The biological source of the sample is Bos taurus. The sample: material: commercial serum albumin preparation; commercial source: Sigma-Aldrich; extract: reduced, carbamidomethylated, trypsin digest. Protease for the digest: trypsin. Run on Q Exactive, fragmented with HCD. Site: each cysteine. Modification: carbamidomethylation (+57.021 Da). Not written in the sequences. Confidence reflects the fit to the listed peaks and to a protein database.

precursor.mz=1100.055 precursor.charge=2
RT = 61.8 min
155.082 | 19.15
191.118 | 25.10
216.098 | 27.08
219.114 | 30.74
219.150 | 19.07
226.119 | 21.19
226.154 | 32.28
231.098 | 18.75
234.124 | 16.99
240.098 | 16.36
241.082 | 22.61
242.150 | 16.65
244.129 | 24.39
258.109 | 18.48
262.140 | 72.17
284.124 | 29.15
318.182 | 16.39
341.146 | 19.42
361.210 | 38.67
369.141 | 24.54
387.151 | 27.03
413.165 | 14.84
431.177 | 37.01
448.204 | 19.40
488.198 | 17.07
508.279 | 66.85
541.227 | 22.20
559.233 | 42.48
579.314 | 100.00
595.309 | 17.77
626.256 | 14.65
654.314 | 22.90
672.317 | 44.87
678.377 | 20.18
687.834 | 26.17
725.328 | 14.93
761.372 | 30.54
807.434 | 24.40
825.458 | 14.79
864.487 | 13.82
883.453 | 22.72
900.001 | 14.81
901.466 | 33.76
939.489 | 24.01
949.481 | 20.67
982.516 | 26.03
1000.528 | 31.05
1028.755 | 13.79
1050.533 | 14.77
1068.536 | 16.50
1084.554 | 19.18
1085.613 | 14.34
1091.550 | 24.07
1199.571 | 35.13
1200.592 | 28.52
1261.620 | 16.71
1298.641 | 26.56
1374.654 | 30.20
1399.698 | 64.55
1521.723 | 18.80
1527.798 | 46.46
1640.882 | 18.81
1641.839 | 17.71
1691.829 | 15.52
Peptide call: ATEEQLKTVMENFVAFVDK - high, 99%
Modifications: none
Molecular formula: C98H155N23O32S
Calculated monoisotopic mass: 2198.0929 Da
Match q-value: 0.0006
Protein: Albumin (ALB, P02769)
Position in protein: 562-580
Taxon: Bos taurus
Residues the ladder does not order: A1-E3, D18-K19
Peaks accounted for: 155.082: b2-H2O, 191.118: int AF-CO, 219.114: int AF, 231.098: int TE, 240.098: int EQ-H2O, 242.150: int QL, 244.129: y2-H2O, 258.109: int EQ, 262.140: y2, 284.124: b3-H2O, 318.182: int FVA, 361.210: y3, 369.141: int EEQ-H2O, 387.151: int EEQ, 413.165: b4-H2O, 431.177: b4, 488.198: int TEEQ, 508.279: y4, 541.227: b5-H2O, 559.233: b5, 579.314: y5, 654.314: b6-H2O, 672.317: b6, 678.377: y6, 687.834: b12 2+, 761.372: b13 2+, 807.434: y7-H2O, 825.458: y7, 883.453: b8-H2O, 901.466: b8, 939.489: y8, 949.481: y16 2+, 982.516: b9-H2O, 1000.528: b9, 1050.533: y9-H2O, 1068.536: y9, 1091.550: prec-NH3 2+, 1199.571: y10, 1298.641: y11, 1374.654: b12, 1399.698: y12, 1521.723: b13, 1527.798: y13, 1640.882: y14, 1691.829: b15